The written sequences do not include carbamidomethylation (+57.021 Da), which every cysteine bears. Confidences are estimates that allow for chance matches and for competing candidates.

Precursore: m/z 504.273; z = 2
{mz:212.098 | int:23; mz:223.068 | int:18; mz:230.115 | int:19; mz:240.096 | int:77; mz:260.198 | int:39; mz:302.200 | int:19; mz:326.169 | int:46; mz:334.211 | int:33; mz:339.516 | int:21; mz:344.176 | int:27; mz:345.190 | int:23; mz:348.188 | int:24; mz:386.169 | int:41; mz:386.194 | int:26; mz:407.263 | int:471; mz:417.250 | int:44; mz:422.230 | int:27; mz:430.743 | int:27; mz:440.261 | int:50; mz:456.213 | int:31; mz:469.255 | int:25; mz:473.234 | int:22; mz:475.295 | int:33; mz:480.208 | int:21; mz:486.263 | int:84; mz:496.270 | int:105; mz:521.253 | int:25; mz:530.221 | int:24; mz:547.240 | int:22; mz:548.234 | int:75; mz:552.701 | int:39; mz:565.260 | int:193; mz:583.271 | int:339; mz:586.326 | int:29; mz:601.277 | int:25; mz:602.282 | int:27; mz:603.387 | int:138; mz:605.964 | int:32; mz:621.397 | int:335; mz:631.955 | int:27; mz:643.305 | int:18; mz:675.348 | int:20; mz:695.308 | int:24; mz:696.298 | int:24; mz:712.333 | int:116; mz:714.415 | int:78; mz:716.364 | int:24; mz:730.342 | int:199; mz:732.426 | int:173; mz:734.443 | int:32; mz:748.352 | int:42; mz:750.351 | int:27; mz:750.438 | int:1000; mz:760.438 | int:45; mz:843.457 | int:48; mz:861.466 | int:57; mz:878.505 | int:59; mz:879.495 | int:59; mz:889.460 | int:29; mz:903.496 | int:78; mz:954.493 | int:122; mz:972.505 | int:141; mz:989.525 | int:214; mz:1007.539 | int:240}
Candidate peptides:
* EQEK(+86.04)FLK, probability 90%
Chemical formula: C46H74N10O15
Calculated monoisotopic mass: 1006.5335 Da
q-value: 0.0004
Assignments: 230.115 is a2; 240.096 is b2-H2O; 260.198 is y2; 407.263 is y3; 430.743 is y6-H2O(2+); 583.271 is b4-H2O; 601.277 is b4; 603.387 is y4-H2O; 621.397 is y4; 730.342 is b5-H2O; 732.426 is y5-H2O; 748.352 is b5; 750.438 is y5; 861.466 is y6-NH3; 878.505 is y6; 1007.539 is precursor

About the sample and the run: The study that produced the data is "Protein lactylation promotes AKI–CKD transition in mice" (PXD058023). The sample was taken from Mus musculus. Sample conditions: material: kidney. The proteins had been digested by trypsin. Measurements were performed with timsTOF Pro as the instrument. Fragments with a clear isotope pattern were recalculated as singly charged ions.